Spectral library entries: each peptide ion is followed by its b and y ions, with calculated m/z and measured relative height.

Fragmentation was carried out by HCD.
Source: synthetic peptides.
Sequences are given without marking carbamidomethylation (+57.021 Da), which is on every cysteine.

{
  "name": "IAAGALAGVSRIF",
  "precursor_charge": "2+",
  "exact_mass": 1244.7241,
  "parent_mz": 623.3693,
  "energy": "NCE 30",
  "peak_mz": [185.1284, 256.1656, 313.1870, 384.2242, 435.2714, 484.2878, 497.3082, 522.3035, 678.3933, 749.4304, 862.5145, 933.5516, 967.5684, 990.5731, 1061.6102, 1132.6473],
  "h": [410, 70, 400, 380, 40, 40, 80, 130, 410, 999, 250, 220, 30, 240, 420, 150],
  "label": ["b2", "b3", "b4", "b5", "y3", "b11^2", "b6", "y4", "y6", "y7", "y8", "y9", "b11", "y10", "y11", "y12"]
}

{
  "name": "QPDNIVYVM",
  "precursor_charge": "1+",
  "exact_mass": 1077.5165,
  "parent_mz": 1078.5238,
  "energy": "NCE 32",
  "peak_mz": [455.1885, 568.2725, 667.3409, 830.4043, 929.4727],
  "h": [666, 999, 666, 266, 266],
  "label": ["b4", "b5", "b6", "b7", "b8"]
}

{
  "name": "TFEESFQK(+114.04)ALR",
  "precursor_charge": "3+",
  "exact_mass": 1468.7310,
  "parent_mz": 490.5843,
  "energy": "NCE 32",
  "peak_mz": [175.1190, 249.1234, 288.2030, 301.1927, 359.2401, 365.2219, 378.1660, 438.7561, 482.2722, 546.7935, 594.2406, 601.3780, 611.3148, 684.8489, 729.4366, 876.5050, 963.5370, 1092.5796],
  "h": [440, 649, 350, 30, 879, 100, 110, 120, 130, 60, 40, 999, 90, 50, 689, 290, 509, 150],
  "label": ["y1", "b2", "y2", "y4^2", "y3", "y5^2", "b3", "y6^2", "y7^2", "y8^2", "b5", "y4", "y9^2", "y10^2", "y5", "y6", "y7", "y8"]
}

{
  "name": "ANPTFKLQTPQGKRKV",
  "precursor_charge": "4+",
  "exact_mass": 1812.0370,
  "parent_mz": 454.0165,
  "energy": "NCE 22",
  "peak_mz": [186.0873, 406.7587, 477.2928, 510.9753, 543.3262, 581.3406, 715.4355],
  "h": [120, 10, 20, 50, 999, 20, 20],
  "label": ["b2", "y7^2", "y12^3", "y13^3", "y14^3", "y15^3", "y12^2"]
}

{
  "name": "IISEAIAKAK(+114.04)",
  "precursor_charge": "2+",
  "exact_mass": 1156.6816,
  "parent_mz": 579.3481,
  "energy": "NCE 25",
  "peak_mz": [227.1754, 261.1557, 314.2074, 443.2500, 460.2878, 466.2640, 514.2871, 522.8060, 531.3250, 644.4090, 715.4461, 844.4887, 931.5207, 1044.6047],
  "h": [310, 30, 40, 50, 80, 90, 90, 100, 170, 150, 170, 100, 999, 50],
  "label": ["b2", "y1", "b3", "b4", "y3", "y8^2", "b5", "y9^2", "y4", "y5", "y6", "y7", "y8", "y9"]
}

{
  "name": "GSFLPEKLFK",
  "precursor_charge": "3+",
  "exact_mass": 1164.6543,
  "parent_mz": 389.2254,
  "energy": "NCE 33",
  "peak_mz": [145.0608, 147.1128, 204.1363, 268.1837, 292.1292, 294.1812, 381.2314, 405.2133, 407.2653, 437.7735, 502.2660, 535.3602, 664.4028, 761.4556, 874.5397],
  "h": [250, 330, 10, 20, 30, 330, 999, 30, 280, 100, 40, 310, 390, 919, 20],
  "label": ["b2", "y1", "y3^2", "y4^2", "b3", "y2", "y6^2", "b4", "y3", "y7^2", "b5", "y4", "y5", "y6", "y7"]
}